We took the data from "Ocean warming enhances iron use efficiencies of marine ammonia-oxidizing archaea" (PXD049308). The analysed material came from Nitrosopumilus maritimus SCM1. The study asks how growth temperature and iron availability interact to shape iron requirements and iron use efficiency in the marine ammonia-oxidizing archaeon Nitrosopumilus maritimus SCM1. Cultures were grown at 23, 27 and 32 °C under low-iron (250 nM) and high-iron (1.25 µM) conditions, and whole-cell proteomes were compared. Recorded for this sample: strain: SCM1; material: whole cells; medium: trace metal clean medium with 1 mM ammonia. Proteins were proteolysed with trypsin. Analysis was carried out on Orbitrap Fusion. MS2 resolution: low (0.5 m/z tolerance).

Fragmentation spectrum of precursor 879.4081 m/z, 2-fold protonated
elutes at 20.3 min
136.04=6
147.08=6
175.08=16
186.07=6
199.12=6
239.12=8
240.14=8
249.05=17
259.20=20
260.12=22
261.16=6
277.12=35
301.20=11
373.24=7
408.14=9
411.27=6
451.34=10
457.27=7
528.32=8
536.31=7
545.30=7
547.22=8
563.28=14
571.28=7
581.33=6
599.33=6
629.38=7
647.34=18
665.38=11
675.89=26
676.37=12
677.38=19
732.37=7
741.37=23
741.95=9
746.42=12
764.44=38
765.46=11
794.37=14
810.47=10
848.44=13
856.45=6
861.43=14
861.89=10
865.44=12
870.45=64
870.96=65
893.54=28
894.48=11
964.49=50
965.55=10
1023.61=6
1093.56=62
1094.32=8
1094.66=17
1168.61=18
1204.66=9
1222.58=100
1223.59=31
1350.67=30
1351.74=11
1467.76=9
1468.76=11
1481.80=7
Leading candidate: EFMKEEAESPEYLR (0.99)
Modifications: none
Elemental formula: C77H116N18O27S
Mass error: +2.2 ppm
Intensity explained: 72%
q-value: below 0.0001
Protein match: Iron-sulfur cluster assembly accessory protein (Nmar_1303, A9A2G0)
Species: Nitrosopumilus maritimus
Observed mass: 1756.802 Da
Residues whose order the peaks leave open: E1-F2, P10-E11, Y12-L13
Peak identities:
136.04: Y immonium
175.08: y_1
249.05: a_2
259.20: b_2-H2O
260.12: b_2-NH3
277.12: b_2
408.14: b_3
451.34: y_3
536.31: b_4
547.22: y_9++
563.28: y_4-NH3
647.34: b_5-H2O
665.38: b_5
675.89: y_11++
677.38: y_5
732.37: y_12-H2O++
741.37: y_12++
746.42: y_6-H2O
764.44: y_6
765.46: y_6 isotope
794.37: b_6
848.44: b_7-NH3
865.44: b_7
870.45: precursor-H2O++
893.54: y_7
894.48: y_7 isotope
964.49: y_8
965.55: y_8 isotope
1093.56: y_9
1204.66: y_10-H2O
1222.58: y_10
1223.59: y_10 isotope
1350.67: y_11
1351.74: y_11 isotope
1481.80: y_12